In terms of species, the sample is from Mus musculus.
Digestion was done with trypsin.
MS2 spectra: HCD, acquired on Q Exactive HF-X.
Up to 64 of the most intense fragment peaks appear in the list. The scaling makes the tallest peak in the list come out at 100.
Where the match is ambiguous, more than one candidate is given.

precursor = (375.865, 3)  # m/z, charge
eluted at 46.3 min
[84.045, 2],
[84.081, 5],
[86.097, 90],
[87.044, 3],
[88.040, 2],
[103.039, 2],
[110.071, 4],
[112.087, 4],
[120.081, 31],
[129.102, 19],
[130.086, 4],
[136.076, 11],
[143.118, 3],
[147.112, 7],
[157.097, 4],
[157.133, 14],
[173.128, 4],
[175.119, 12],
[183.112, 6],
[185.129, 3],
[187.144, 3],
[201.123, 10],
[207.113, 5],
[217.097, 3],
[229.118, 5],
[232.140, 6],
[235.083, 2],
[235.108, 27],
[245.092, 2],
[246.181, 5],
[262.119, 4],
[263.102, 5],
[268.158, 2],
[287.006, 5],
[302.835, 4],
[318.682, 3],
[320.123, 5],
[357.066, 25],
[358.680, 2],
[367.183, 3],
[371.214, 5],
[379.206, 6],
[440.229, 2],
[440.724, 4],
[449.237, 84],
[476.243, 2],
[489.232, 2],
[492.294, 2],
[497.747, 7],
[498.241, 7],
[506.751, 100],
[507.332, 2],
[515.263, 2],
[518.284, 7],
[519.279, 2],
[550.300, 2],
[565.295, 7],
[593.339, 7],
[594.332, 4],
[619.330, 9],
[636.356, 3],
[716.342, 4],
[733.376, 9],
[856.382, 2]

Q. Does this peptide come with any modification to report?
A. No, none to report.

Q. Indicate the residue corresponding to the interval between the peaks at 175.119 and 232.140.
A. Delta = 57.021; match: glycine (G) (residue mass 57.021).

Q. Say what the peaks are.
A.
175.119	y1 +R
232.140	y2 +G
268.158	y4^2 +FR
636.356	y5 +T
318.682	y5^2
449.237	y7^2 +FN
506.751	y8^2 +D
229.118	b2 +ID
371.214	y3-NH3
518.284	y4-NH3
619.330	y5-NH3
733.376	y6-NH3
440.229	y7-H2O^2
440.724	y7-NH3^2
497.747	y8-H2O^2
498.241	y8-NH3^2
201.123	a2
235.108	int. DF-CO
262.119	int. FN
263.102	int. DF
86.097	immonium L/I
88.040	immonium D
112.087	immonium R-NH3
120.081	immonium F

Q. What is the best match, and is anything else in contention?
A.
  IDFNTFRGR (high, 99%)

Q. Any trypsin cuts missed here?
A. The sequence shows 1: after R7.

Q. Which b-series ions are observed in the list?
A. b2.

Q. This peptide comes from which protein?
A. Glutathione peroxidase 2 (Gpx2, Q9JHC0), residues 21 to 29.